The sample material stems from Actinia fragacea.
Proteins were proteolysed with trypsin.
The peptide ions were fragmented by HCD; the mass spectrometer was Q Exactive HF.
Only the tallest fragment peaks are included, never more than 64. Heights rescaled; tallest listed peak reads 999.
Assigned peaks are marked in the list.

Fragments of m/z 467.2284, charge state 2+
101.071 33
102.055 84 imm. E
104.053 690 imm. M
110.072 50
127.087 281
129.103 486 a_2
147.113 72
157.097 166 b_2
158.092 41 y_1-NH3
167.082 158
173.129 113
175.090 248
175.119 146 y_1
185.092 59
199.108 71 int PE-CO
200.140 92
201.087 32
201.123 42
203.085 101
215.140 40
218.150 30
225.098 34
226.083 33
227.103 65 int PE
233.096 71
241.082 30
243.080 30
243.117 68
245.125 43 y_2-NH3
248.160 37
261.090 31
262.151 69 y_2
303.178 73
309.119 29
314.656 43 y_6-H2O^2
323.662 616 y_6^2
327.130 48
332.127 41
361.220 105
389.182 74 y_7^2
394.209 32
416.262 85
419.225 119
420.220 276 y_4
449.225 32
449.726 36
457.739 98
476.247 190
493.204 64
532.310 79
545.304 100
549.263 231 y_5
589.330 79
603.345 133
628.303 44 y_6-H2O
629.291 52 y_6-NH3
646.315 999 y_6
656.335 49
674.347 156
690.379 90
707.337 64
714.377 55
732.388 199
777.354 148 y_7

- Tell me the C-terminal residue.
  Arginine, R.

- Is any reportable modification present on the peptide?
  No, none.

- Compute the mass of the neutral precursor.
  932.442 Da, calculated as (m/z − 1.00728) × 2.

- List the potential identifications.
  1) GVMPEGTSR, probability 0.99